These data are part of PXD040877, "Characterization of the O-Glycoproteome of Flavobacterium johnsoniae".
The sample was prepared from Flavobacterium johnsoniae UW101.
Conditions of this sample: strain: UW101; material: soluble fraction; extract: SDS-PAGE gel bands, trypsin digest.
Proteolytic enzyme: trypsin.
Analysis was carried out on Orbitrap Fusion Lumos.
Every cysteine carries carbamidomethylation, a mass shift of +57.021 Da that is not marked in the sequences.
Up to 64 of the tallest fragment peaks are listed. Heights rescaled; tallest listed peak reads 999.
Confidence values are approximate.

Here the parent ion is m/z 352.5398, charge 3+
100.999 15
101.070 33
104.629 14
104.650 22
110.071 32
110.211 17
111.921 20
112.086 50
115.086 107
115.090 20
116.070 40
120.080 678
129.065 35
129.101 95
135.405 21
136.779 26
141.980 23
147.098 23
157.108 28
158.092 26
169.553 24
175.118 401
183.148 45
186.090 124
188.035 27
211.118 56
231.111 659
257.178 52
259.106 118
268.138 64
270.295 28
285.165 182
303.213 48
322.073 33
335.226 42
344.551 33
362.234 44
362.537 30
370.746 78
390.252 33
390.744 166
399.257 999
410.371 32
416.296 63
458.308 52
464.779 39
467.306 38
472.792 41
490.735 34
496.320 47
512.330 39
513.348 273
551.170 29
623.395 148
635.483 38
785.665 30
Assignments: y1 +R at 175.12 | y2 +K at 303.21 | y3 +L at 416.30 | y4 +P at 513.35 | y4 2+ at 257.18 | y5 2+ +R at 335.23 | y6 2+ +A at 370.75 | y7 2+ +G at 399.26 | y8 2+ +F at 472.79 | b2 +[Gln->pyro-Glu]-QF at 259.11 | y1-H2O at 157.11 | y1-NH3 at 158.09 | y4-NH3 at 496.32 | y6-NH3 2+ at 362.23 | y7-NH3 2+ at 390.74 | a2 at 231.11 | internal GA at 129.07 | internal GAR at 285.17 | Q immonium at 101.07 | R-NH3 immonium at 112.09 | F immonium at 120.08
Putative peptide: [Gln->pyro-Glu]-QFGARPLKR (confidence 99%)
Calculated monoisotopic mass: 1054.6036 Da | Cleavages seen: 8 of 8 | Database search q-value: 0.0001